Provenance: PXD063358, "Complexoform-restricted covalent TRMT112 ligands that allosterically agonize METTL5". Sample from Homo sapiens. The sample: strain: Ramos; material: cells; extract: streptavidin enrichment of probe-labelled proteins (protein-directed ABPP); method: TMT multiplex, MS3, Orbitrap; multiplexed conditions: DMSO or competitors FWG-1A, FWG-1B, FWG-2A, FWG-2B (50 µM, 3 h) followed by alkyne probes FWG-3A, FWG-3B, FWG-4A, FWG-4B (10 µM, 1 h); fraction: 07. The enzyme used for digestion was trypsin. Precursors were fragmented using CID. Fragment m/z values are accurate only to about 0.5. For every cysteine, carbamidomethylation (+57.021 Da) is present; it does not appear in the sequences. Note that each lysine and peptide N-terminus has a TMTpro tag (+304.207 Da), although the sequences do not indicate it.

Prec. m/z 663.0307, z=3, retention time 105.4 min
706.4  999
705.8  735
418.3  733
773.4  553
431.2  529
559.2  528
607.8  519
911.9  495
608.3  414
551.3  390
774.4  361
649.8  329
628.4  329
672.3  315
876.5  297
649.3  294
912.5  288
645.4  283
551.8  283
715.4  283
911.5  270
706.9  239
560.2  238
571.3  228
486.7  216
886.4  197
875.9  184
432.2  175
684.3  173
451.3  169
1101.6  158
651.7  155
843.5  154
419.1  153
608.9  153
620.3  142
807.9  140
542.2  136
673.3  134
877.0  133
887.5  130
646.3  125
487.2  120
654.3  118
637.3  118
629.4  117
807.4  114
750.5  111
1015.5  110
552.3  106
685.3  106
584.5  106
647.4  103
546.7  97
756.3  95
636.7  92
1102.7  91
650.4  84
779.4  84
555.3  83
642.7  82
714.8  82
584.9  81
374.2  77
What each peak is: y(3) 374.2 | b(1) 418.3 | b(1) isotope 419.1 | y(4) 431.2 | y(4) isotope 432.2 | y(5)-NH3 or b(7)-H2O++ 542.2 | b(7)++ 551.3 | y(5) 559.2 | y(5) isotope 560.2 | b(8)++ 607.8 | b(3) 628.4 | b(3) isotope 629.4 | y(11)++ 637.3 | y(6) 672.3 | y(6) isotope 673.3 | b(10)-H2O++ 705.8 | b(10)++ 714.8 | b(4) 715.4 | y(7) 773.4 | y(7) isotope 774.4 | b(11)++ 779.4 | b(12)++ 807.4 | b(5) 843.5 | b(13)++ 876.5 | y(8) 886.4 | y(8) isotope 887.5 | b(14)++ 911.9 | y(9) 1015.5 | b(7) 1101.6 | b(7) isotope 1102.7
Best candidate: IPLSQEEITLQGHAF
Certainty: very high
Theoretical neutral mass: 1986.0747 Da
Error: -2.2 ppm
Intensity explained: 56%
From protein: Methylcrotonoyl-CoA carboxylase subunit alpha, mitochondrial (MCCC1, Q96RQ3)
Taxon: Homo sapiens
Neutral mass: 1986.070 Da
Cleavage: one end was not made by the enzyme